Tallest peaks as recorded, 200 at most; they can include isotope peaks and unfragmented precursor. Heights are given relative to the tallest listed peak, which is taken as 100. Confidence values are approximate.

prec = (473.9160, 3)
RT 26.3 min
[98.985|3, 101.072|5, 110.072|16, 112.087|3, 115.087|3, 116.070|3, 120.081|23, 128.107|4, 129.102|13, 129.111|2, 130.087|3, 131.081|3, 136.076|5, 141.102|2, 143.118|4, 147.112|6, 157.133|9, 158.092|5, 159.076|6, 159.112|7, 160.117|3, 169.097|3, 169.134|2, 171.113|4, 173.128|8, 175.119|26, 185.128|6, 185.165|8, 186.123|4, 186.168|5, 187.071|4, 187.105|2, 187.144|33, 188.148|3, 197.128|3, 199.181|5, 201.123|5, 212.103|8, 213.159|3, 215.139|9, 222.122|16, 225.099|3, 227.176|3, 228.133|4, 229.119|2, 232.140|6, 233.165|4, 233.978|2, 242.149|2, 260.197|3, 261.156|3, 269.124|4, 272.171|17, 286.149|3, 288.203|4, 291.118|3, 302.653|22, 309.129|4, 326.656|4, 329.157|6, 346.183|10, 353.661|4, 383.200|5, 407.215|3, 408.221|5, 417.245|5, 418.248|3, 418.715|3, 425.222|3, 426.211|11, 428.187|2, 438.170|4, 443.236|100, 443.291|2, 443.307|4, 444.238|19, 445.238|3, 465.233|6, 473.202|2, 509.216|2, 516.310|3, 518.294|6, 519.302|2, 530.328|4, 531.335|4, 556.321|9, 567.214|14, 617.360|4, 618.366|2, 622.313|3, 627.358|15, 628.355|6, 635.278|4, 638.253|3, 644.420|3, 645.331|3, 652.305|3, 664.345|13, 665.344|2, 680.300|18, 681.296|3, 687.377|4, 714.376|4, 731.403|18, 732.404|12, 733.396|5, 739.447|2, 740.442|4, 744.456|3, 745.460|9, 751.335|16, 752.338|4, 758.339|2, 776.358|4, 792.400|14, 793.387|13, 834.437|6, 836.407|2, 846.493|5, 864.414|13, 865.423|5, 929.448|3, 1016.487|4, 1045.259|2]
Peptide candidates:
1. GNHEELLAIPNGR (99%)
Mods: none | Formula: C60H98N20O20 | Calculated monoisotopic mass: 1418.7266 Da | Intensity explained: 40% | Bonds covered: 10 of 12 | Residues the ladder does not order: G1-H3
Assigned peaks:
- y4, 443.24
- y1, 175.12
- y4 isotope, 444.24
- b6, 680.30
- y4^2, 222.12
- imm. H, 110.07
- y6, 627.36
- b5, 567.21
- b7, 793.39
- b8, 864.41
- y4-NH3, 426.21
- y3, 346.18
- y5, 556.32
- y3-NH3, 329.16
- y6 isotope, 628.36
- y2, 232.14
- y1-NH3, 158.09
- b8 isotope, 865.42
- int(PNG), 269.12
- b4, 438.17
- b7-NH3, 776.36
- y7, 740.44
- b3, 309.13
- y4-H2O, 425.22
- b3-H2O, 291.12
- a6, 652.31
- y4 2nd isotope, 445.24
- imm. R-NH3, 112.09

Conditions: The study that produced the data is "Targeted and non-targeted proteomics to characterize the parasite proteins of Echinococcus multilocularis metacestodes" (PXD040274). The sample was obtained from Echinococcus multilocularis. Recorded for this sample: material: metacestode vesicle tissue; method: nanoLC C18, Q Exactive, data-dependent label-free. Proteins were proteolysed with trypsin. Fragmentation | HCD.